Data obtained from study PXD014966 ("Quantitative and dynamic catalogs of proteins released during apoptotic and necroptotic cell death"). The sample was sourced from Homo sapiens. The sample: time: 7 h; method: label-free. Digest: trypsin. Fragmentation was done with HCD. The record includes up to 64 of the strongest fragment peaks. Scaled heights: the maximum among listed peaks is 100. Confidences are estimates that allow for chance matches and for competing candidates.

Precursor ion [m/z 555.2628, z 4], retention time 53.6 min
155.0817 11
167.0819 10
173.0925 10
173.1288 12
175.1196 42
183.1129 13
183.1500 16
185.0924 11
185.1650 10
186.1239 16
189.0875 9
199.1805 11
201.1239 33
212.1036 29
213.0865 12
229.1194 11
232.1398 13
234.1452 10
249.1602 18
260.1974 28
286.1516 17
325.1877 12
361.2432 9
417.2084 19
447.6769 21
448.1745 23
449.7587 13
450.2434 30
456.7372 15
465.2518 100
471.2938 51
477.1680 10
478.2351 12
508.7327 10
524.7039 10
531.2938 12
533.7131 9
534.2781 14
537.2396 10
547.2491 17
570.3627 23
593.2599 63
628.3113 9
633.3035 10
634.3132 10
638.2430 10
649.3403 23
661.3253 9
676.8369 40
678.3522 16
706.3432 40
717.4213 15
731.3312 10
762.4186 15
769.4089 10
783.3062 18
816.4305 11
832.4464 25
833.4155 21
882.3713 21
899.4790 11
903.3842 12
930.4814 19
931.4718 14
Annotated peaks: 186.1239 b1+ | 260.1974 y2+ | 325.1877 internal PNI | 456.7372 y8-H2O++ | 471.2938 y4+ | 478.2351 b3+ | 537.2396 internal PSTHN | 570.3627 y5+ | 593.2599 b4+ | 628.3113 y11++ | 676.8369 y12++ | 678.3522 a5+ | 706.3432 b5+ | 816.4305 y7+ | 930.4814 y8+
Proposed peptide: [Carbamidomethyl]-KYEDIC[Carbamidomethyl]PSTHNMDVPNIK, probability 0.75; alternatively K[Carbamidomethyl]YEDIC[Carbamidomethyl]PSTHNMDVPNIK, probability 0.10